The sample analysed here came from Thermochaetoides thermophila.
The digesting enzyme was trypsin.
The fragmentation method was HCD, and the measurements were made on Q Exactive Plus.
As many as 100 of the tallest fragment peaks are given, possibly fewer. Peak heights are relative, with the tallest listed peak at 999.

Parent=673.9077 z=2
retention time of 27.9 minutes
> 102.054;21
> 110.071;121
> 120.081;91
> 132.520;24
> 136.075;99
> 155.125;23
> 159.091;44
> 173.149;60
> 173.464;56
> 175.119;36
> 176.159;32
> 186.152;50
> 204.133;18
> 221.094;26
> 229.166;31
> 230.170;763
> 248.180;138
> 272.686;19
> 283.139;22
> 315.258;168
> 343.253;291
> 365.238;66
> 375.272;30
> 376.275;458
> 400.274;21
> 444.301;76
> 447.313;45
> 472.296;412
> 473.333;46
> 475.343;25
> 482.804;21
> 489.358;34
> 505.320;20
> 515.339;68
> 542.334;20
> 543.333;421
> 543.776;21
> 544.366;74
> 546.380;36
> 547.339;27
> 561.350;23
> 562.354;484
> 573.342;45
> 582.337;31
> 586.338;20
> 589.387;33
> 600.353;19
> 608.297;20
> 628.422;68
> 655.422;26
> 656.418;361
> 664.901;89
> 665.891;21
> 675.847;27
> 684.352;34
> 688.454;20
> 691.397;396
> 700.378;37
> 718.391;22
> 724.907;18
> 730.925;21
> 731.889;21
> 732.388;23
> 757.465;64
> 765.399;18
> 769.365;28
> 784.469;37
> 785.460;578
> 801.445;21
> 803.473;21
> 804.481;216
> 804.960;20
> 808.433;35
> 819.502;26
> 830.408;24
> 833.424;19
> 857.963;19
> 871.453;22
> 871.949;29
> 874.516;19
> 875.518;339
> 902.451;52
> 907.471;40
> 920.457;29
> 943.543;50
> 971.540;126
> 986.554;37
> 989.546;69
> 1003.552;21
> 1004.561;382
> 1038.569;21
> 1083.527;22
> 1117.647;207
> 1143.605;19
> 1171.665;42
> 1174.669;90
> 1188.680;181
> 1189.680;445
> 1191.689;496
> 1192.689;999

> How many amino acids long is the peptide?
Peptide length = 7 residues.

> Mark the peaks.
102.054 immonium E, 159.091 immonium W, 230.170 tag ion, 315.258 a(1), 343.253 b(1), 376.275 y(1), 444.301 a(2), 472.296 b(2), 515.339 a(3), 543.333 b(3), 562.354 y(2), 628.422 a(4), 656.418 b(4), 664.901 parent-H2O 2+, 691.397 y(3), 757.465 a(5), 785.460 b(5), 804.481 y(4), 875.518 y(5), 943.543 a(6), 971.540 b(6), 986.554 y(6)-H2O, 1004.561 y(6)

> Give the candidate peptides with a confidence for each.
(tmt)-LEAIEWK(tmt)
Match probability: 0.99

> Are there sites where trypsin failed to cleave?
No site was missed.

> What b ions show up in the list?
b1, b2, b3, b4, b5 and b6.

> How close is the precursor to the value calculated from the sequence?
The m/z should be 673.9078 in theory, so the error is -0.2 ppm.

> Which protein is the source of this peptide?
allantoicase (CTHT_0002780, G0RZF5, Chaetomium thermophilum), residues 286 to 292.